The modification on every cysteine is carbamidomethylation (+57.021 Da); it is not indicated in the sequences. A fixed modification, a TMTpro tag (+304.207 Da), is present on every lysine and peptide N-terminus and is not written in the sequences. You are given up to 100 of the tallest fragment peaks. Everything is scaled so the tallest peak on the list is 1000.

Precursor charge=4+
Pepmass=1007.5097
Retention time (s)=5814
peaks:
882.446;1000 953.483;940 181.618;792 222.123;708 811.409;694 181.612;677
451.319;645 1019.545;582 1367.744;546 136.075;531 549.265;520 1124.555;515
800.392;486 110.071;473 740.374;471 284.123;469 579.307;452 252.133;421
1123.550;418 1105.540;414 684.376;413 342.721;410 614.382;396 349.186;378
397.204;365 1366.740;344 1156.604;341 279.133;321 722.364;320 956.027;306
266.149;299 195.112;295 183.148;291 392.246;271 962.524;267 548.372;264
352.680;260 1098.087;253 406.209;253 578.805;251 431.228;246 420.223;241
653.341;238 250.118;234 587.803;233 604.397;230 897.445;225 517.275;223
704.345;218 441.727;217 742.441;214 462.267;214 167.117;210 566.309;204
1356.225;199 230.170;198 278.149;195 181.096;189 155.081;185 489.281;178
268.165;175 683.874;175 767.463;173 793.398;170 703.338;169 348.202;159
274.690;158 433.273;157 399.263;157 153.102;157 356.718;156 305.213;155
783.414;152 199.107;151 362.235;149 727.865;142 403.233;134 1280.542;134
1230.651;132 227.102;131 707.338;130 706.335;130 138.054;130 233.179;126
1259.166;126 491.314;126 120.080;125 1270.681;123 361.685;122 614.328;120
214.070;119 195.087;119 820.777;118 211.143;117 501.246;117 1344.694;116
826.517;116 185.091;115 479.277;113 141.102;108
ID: SSSSSAAAST(ph)PPPGPPAPADPLGYLPLHGGYQYK
Probability correct: 55%
Not ruled out: SSSSSAAAS(ph)TPPPGPPAPADPLGYLPLHGGYQYK, 30%
The fragments leave the site open.
Organism: Homo sapiens
Annotation under the best match: 110.071 -> imm H | 136.075 -> imm Y | 252.133 -> internal-PPG | 266.149 -> internal-PPA | 268.165 -> internal-PLG | 284.123 -> internal-PAD | 305.213 -> cleaved tag | 348.202 -> internal-PLH | 349.186 -> internal-PPPG | 392.246 -> b1 | 397.204 -> internal-ADPL | 420.223 -> internal-PGPPA | 431.228 -> internal-PLGY | 451.319 -> y1 | 479.277 -> b2 | 517.275 -> internal-PPGPPA | 549.265 -> internal-PPAPAD | 566.309 -> b3 | 578.805 -> y7^2 | 614.382 -> y2 | 653.341 -> b4 | 683.874 -> y9^2 | 722.364 -> b5-H2O | 740.374 -> b5 | 742.441 -> y3 | 783.414 -> a6 | 793.398 -> b6-H2O | 811.409 -> b6 | 882.446 -> b7 | 953.483 -> b8 | 962.524 -> y5 | 1019.545 -> y6 | 1123.550 -> b10-H3PO4 | 1124.555 -> b10-H3PO4 13C | 1156.604 -> y7 | 1366.740 -> y9 | 1367.744 -> y9 13C

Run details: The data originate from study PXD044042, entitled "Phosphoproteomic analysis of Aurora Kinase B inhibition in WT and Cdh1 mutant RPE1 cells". Organism(s): Homo sapiens. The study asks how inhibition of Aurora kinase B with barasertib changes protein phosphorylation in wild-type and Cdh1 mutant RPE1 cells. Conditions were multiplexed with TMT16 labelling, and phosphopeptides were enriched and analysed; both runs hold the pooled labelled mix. Conditions of this sample: strain: RPE1; material: cells; tmt mix: wild type and Cdh1 mutant, barasertib and untreated. Cleavage enzyme: trypsin. Run on Orbitrap Eclipse, fragmented with HCD.